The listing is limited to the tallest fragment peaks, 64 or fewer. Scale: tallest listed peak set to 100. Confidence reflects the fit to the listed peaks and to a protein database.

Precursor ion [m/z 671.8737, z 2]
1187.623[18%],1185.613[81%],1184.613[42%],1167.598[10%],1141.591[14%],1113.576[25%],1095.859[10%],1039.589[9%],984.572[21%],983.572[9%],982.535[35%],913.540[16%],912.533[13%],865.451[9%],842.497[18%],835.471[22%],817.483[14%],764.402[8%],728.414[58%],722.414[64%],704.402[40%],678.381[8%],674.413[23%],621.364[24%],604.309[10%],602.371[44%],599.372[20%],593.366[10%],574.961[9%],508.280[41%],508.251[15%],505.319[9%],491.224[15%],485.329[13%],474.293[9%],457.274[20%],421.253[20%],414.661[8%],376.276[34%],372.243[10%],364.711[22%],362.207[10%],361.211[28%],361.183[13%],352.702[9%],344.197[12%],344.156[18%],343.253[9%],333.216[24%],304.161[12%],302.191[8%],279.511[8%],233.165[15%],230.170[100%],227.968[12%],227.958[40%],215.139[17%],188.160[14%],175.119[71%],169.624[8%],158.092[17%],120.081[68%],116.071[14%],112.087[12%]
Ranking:
#1 [TMT6plex]-MFLTLFGER [99%]
Chemical formula: C60[13C]4H100N13[15N]O15S | Theoretical neutral mass: 1341.7318 Da | Mass error: +0.8 ppm | Share of listed intensity explained: 47% | Bond coverage: 8 of 8 | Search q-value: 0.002 | Protein: Myosin regulatory light chain sqh (sqh, P40423) | Location: 87-95 | Organism: Drosophila melanogaster | Measured neutral mass: 1341.733 Da | Cleavage: one end was not made by the enzyme | Order not shown by the fragments: none
Labelled peaks:
112.087  immonium R-NH3
120.081  immonium F
158.092  y1-NH3
175.119  y1
230.170  intact tag
304.161  y2
333.216  a1
344.156  y3-NH3
344.197  internal FLT-H2O
361.183  y3
361.211  b1
362.207  internal FLT
491.224  y4-NH3
508.251  y4
508.280  b2
593.366  a3
604.309  y5-NH3
621.364  b3
704.402  b4-H2O
722.414  b4
817.483  b5-H2O
835.471  y7
982.535  y8
1039.589  b7

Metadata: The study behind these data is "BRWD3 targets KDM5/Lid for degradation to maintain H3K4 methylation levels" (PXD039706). Origin (species): Drosophila melanogaster. Conditions of this sample: material: embryos; time: 18-24 h after egg laying; extract: anti-HA immunoprecipitation; mixed conditions: BRWD3-HA IP and Oregon-R control IP, 3 replicates each. The enzyme used for digestion was trypsin. These are HCD spectra acquired on Orbitrap Fusion.